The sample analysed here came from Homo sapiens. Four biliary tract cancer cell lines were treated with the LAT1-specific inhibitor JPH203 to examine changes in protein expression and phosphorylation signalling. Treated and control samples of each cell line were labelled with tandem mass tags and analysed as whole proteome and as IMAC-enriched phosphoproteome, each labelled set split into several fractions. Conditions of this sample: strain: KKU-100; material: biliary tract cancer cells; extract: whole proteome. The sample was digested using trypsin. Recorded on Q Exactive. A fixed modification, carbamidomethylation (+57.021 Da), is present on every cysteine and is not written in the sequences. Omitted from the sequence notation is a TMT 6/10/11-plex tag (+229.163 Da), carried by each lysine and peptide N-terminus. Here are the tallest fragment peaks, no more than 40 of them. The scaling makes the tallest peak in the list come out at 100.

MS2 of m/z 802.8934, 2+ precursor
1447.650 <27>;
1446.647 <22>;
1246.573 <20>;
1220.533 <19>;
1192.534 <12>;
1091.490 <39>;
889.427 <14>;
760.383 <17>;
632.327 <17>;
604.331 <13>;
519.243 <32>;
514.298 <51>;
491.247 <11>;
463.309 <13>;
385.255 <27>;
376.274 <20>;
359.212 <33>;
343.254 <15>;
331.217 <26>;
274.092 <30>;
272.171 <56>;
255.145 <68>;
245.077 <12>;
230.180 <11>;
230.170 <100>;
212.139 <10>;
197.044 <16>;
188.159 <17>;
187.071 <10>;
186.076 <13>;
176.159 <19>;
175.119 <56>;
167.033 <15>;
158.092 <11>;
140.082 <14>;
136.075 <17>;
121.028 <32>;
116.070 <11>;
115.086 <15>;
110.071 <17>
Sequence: ECLQESDEIPR
ID confidence: 0.99
Competing matches: none close
Formula: C63[13C]4H110N17[15N]O25S
Mass error: +0.5 ppm
Share of listed intensity explained: 65%
Bond coverage: 9 of 10
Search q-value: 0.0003
From protein: Intraflagellar transport protein 52 homolog (IFT52, Q9Y366)
Residues: 275-285
Taxon: Homo sapiens
Observed mass: 1603.772 Da
Peak assignments:
  158.092 y1-NH3
  175.119 y1
  230.170 cleaved tag
  245.077 DE internal
  255.145 y2-NH3
  272.171 y2
  331.217 a1
  359.212 b1
  385.255 y3
  491.247 a2
  514.298 y4
  519.243 b2
  604.331 a3
  632.327 b3
  760.383 b4
  889.427 b5
  1091.490 b7
  1192.534 a8
  1220.533 b8
  1246.573 y10